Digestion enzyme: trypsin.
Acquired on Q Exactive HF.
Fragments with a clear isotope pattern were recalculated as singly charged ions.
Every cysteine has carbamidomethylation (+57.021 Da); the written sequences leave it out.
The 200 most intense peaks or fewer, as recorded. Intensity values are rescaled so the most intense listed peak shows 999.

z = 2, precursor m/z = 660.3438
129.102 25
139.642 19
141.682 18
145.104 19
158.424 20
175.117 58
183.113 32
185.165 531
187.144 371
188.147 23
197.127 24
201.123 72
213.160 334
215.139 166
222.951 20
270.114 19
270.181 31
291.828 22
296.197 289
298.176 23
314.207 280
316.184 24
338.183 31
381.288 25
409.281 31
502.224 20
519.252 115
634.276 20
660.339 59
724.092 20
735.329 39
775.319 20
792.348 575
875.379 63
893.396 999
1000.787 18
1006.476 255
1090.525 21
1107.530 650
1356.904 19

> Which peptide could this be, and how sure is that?
LVTITGTDETNR (confidence 99%)

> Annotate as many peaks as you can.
[(175.117, "y1 +R"), (519.252, "y4 +ETN"), (634.276, "y5 +D"), (735.329, "y6 +T"), (792.348, "y7 +G"), (893.396, "y8 +T"), (1006.476, "y9 +I"), (1107.530, "y10 +T"), (213.160, "b2 +LV"), (314.207, "b3 +T"), (502.224, "y4-NH3"), (775.319, "y7-NH3"), (875.379, "y8-H2O"), (296.197, "b3-H2O"), (409.281, "b4-H2O"), (185.165, "a2"), (660.339, "parent++"), (183.113, "int(VT-H2O)"), (187.144, "int(TI-CO)"), (197.127, "int(TI-H2O)"), (201.123, "int(VT)"), (215.139, "int(TI)"), (298.176, "int(TIT-H2O)"), (316.184, "int(TIT)"), (188.147, "int(TI-CO) isotope")]

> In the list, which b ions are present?
b2 and b3.

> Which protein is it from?
K Homology domain-containing protein (BJF96_g2210, A0A2J8CCI6), residues 449 to 460.

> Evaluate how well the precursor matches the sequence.
Using the theoretical m/z of 660.3437, one obtains an error of +0.1 ppm.